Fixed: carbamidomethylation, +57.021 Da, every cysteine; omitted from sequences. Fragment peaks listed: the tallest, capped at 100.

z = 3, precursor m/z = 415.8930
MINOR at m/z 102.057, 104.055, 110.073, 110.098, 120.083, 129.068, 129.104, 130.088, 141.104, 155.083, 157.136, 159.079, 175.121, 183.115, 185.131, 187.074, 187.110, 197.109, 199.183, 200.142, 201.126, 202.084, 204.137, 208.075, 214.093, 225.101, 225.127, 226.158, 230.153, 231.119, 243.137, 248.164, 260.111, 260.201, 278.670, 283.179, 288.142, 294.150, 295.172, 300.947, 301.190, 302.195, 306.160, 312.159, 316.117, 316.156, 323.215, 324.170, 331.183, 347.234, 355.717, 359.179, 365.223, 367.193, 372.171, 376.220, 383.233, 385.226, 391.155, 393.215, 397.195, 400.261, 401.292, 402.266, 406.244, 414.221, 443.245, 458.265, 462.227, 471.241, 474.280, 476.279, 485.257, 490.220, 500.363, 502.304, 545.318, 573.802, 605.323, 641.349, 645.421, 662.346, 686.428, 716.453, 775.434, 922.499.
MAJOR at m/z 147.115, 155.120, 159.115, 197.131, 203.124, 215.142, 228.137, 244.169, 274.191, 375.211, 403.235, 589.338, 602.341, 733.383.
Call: VSHFLGEEVTK
Confidence: fairly confident, 90%
Runners-up: none close
Formula: C56H88N14O18 | Precursor mass error: +13.7 ppm | Matched intensity: 15% | Source protein: SAM-dependent methyltransferase (CKN69_06010, A0A2R8A2J5) | Protein positions: 179-189 | Species: Carnobacterium divergens | Observed mass: 1244.657 Da | Residues whose order the peaks leave open: none
Interpreted peaks:
a2 159.115
y1 147.115
y1-H2O 129.104
y2 248.164
y6 662.346
b2 187.110
imm F 120.083
imm E 102.057
y10^2+ 573.802
y1-NH3 130.088
y8 922.499
imm H 110.073
y3 347.234
y4 476.279
y5 605.323
b3 324.170
y7 775.434
b4 471.241
y4-H2O 458.265
y2-H2O 230.153
a4 443.245
b6 641.349
b3-H2O 306.160
Apparently also in the isolation window: VMGAVMPK (2+), giving b2 231.119, y2 244.169, b3 288.142, b4 359.179, y3 375.211, y4 474.280, y5 545.318, y6 602.341, y7 733.383

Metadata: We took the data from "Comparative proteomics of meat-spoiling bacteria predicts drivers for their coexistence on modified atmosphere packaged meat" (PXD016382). Proteins were cut into peptides with trypsin. Fragmentation: HCD; instrument: Q Exactive HF-X.